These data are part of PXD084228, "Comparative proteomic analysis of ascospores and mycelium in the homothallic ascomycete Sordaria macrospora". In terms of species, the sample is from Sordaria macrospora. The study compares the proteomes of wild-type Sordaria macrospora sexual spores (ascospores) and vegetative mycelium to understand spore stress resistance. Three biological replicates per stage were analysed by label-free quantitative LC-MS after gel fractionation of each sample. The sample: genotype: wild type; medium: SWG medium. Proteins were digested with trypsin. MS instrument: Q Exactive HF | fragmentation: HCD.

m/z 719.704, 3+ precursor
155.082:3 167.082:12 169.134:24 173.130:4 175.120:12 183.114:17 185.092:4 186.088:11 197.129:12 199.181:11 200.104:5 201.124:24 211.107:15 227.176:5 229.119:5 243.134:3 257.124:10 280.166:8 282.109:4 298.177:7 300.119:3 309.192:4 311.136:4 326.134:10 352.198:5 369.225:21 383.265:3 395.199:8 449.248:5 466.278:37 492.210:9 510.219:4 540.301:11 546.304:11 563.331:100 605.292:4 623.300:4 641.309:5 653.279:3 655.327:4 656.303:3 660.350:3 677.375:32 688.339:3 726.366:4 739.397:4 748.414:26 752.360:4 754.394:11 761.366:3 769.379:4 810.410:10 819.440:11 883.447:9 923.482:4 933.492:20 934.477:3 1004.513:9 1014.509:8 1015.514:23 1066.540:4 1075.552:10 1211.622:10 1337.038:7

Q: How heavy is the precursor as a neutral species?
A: 2156.090 Da = 3 × (m/z − 1.00728).

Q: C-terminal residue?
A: R (arginine).

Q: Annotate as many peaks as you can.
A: 167.082 -> internal PS-H2O; 175.120 -> y1; 185.092 -> internal PS; 186.088 -> internal AN; 199.181 -> internal LL-CO; 200.104 -> internal AQ; 201.124 -> a2; 211.107 -> b2-H2O; 227.176 -> internal LL; 229.119 -> b2; 243.134 -> internal LE; 257.124 -> internal AAN; 280.166 -> internal PSL-H2O; 282.109 -> internal DPS-H2O; 298.177 -> internal PSL; 300.119 -> internal DPS; 326.134 -> b3-H2O; 352.198 -> y3-NH3; 369.225 -> y3; 449.248 -> y4-NH3; 466.278 -> y4; 510.219 -> b5-H2O; 540.301 -> internal PSLLE; 546.304 -> y5-NH3; 563.331 -> y5; 623.300 -> b6-H2O; 641.309 -> b6; 660.350 -> y6-NH3; 677.375 -> y6; 748.414 -> y7; 754.394 -> b7; 819.440 -> y8; 883.447 -> b8; 933.492 -> y9; 1004.513 -> y10; 1014.509 -> y20 2+; 1075.552 -> y11

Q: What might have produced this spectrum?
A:
1. EVDPSLLEAQAANAANPPPPR (0.99)

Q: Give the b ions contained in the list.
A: b2, b6, b7 and b8.

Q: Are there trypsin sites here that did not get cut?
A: There are none.

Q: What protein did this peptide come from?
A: Diploid state maintenance protein chpA (SMACR_02818, A0A8S8ZYZ9), residues 76 to 96.

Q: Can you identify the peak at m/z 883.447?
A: The annotation at m/z 883.447 is b8, which stands for the first 8 residues (EVDPSLLE), charge 1+.